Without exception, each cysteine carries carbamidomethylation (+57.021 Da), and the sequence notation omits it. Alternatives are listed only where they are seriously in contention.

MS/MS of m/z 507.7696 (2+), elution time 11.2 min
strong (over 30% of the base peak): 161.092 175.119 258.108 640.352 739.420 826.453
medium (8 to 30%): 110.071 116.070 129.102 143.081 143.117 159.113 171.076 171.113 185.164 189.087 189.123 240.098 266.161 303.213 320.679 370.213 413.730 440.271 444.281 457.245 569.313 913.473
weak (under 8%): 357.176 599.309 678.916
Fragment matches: 110.07 is H immonium | 143.12 is int. VA-28 | 161.09 is a2 | 171.08 is b2-18 | 171.11 is int. VA | 175.12 is y1 | 189.09 is b2 | 258.11 is b3-18 | 266.16 is int. HK | 303.21 is y2 | 320.68 is y5(2+) | 357.18 is b4-18 | 370.21 is y6(2+) | 413.73 is y7(2+) | 440.27 is y3 | 457.25 is y8(2+) | 569.31 is y4 | 640.35 is y5 | 739.42 is y6 | 826.45 is y7
Peptide call: TSSVAEHKR
Posterior probability: 99%
Competing matches: n/a
Mass error: -0.7 ppm
Share of listed intensity explained: 77%
Protein: Supervillin (SVIL, O95425)
Organism: Homo sapiens

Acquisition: Organism of origin: Homo sapiens. Sample details: clinical group: histologically normal; time: adult; material: prostate; extract: basic reversed-phase peptide fractionation; method: basic reversed-phase fractionation, LTQ Orbitrap Elite; fraction: 23. Fragmentation by HCD.